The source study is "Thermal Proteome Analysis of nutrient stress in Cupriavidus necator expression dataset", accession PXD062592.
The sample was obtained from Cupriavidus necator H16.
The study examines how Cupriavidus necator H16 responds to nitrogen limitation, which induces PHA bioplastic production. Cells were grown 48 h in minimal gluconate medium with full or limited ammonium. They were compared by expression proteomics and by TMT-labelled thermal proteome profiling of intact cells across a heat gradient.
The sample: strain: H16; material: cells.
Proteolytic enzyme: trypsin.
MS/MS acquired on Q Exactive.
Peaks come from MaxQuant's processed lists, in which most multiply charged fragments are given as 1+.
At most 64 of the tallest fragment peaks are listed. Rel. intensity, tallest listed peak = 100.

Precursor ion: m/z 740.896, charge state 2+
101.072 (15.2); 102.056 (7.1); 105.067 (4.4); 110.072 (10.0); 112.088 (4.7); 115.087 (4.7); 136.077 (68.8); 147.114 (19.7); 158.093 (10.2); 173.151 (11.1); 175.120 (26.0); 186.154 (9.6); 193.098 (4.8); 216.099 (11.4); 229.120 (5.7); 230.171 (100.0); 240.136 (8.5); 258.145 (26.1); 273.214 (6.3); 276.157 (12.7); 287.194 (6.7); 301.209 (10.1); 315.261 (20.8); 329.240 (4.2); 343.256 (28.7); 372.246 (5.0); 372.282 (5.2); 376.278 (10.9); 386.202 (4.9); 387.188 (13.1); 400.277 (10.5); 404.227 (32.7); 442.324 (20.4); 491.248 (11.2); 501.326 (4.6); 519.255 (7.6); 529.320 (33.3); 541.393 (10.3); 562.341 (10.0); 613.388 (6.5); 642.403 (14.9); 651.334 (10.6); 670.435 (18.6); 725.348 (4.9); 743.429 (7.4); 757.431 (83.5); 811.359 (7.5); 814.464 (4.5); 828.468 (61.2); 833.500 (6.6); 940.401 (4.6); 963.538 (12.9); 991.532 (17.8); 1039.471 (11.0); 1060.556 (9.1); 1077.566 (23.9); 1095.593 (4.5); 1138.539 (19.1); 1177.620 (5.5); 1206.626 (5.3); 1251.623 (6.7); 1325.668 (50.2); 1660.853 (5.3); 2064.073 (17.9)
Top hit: [TMT6plex]-IVVEYEDQTR (0.99)
Modified residues: a TMT 6/10/11-plex tag on the N-terminus; Chemical formula: C62[13C]4H106N15[15N]O22; Protein's organism: Cupriavidus necator; Stretches of unproven order: Q8-T9
Peak identities:
175.12 → y1+
404.23 → y3+
519.26 → y4+
811.36 → y6+
940.40 → y7+
1039.47 → y8+
1138.54 → y9+
343.26 → b1+
442.32 → b2+
541.39 → b3+
670.44 → b4+
833.50 → b5+
1077.57 → b7+
158.09 → y1-NH3+
315.26 → a1+
491.25 → int. VVEY
101.07 → immonium Q
102.06 → immonium E
112.09 → immonium R-NH3
136.08 → immonium Y
230.17 → whole tag